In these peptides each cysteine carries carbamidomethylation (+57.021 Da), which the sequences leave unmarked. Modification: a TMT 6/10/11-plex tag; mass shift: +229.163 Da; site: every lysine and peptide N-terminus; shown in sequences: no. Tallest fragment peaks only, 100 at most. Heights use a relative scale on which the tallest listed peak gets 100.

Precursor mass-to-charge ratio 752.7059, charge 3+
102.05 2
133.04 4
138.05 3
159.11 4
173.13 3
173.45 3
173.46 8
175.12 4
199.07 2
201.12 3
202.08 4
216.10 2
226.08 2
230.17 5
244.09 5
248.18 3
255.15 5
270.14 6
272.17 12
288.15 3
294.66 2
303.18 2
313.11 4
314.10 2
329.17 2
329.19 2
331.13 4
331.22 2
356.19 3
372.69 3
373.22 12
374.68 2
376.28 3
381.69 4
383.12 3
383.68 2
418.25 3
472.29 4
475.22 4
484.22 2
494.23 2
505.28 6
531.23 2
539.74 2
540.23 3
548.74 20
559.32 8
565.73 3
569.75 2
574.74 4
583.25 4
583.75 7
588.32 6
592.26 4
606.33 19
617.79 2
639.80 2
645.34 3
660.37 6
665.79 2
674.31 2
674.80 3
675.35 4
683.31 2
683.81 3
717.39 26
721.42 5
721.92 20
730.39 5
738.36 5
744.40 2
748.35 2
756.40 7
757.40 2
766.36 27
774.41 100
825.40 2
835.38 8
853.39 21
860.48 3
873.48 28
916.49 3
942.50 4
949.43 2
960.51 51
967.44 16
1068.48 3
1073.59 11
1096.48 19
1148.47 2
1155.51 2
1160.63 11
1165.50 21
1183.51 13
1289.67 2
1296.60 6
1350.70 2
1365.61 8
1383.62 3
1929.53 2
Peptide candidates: {"TSSTCSNESLSVGGTSVTPR": "99%"}
Modifications: only the fixed ones
Calculated mass: 2255.0902 Da
Mass error: +2.5 ppm
Bond coverage: 19 of 19
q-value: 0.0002
From protein: TBC1 domain family member 4 (TBC1D4, O60343)
Protein positions: 749-768
Taxon: Homo sapiens
Precursor neutral mass: 2255.096 Da
Order not fixed by the main ion series: none
Fragment assignments:
y1: 175.12
y2: 272.17
y3: 373.22
y4: 472.29
y5: 559.32
y6: 660.37
y7: 717.39
y8: 774.41
y9: 873.48
y10: 960.51
y11: 1073.59
y12: 1160.63
y13: 1289.67
y13^2: 645.34
b1: 331.22
b2: 418.25
b3: 505.28
b4: 606.33
b5: 766.36
b6: 853.39
b7: 967.44
b8: 1096.48
b9: 1183.51
b10: 1296.60
b11: 1383.62
y2-17: 255.15
y3-17: 356.19
y8-18: 756.40
y10-18: 942.50
b4-18: 588.32
b5-18: 748.35
b6-18: 835.38
b7-18: 949.43
b9-18: 1165.50
b11-18: 1365.61
a5: 738.36
a6: 825.40
a8: 1068.48
a9: 1155.51
int. SL-28: 173.13
int. SL: 201.12
int. SN: 202.08
int. GGT: 216.10
int. NE-18: 226.08
int. NE: 244.09
int. SLS-18: 270.14
int. SLS: 288.15
int. SNE-18: 313.11
int. SNE: 331.13
imm E: 102.05
imm C(cam): 133.04
intact tag: 230.17

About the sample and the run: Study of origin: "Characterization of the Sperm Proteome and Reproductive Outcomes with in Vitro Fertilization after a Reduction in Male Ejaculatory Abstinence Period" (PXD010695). This one is from Homo sapiens. Conditions of this sample: material: sperm from semen; clinical group: normal. Peptides were produced with trypsin as the protease. Instrument: Orbitrap Fusion (fragmentation by HCD).